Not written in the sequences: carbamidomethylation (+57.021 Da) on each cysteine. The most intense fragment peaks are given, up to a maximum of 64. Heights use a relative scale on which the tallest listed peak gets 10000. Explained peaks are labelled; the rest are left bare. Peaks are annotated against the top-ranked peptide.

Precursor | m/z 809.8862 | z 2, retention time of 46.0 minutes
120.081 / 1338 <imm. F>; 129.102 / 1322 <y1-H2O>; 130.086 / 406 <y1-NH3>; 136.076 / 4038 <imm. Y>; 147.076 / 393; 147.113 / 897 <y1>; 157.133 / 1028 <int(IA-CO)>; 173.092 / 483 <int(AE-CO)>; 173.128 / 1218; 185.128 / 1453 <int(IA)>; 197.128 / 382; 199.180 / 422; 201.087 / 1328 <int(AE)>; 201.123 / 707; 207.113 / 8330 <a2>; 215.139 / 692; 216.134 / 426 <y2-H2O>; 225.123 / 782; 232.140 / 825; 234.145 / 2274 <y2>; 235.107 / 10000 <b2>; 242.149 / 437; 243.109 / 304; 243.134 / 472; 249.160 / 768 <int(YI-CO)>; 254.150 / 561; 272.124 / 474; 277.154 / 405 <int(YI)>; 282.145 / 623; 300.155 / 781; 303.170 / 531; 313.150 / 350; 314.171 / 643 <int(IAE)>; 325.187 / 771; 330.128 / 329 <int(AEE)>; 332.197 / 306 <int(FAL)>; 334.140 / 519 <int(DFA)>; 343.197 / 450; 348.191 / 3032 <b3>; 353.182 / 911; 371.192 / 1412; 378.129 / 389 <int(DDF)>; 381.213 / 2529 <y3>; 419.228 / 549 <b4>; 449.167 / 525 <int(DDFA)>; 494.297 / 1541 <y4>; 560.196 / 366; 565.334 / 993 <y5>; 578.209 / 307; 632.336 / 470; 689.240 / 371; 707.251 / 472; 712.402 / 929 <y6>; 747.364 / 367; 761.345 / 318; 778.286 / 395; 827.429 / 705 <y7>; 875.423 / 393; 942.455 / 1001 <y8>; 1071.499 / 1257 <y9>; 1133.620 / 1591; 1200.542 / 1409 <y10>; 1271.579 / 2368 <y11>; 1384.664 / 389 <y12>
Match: AYIAEEDDFALFSK [0.99]
Modifications: none
Molecular formula: C75H107N15O25
Share of listed intensity explained: 74%
Backbone bonds with an ion: 12 of 13
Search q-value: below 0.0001
Order not fixed by the main ion series: A1-Y2

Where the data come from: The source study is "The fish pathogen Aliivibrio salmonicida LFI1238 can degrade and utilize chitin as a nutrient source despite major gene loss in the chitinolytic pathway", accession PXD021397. Species: Aliivibrio salmonicida LFI1238. Conditions of this sample: strain: LFI1238; medium: minimal medium with 1% beta-chitin as sole carbon source; time: mid-exponential phase. Enzyme: trypsin. Acquisition details: instrument Q Exactive, fragmentation HCD.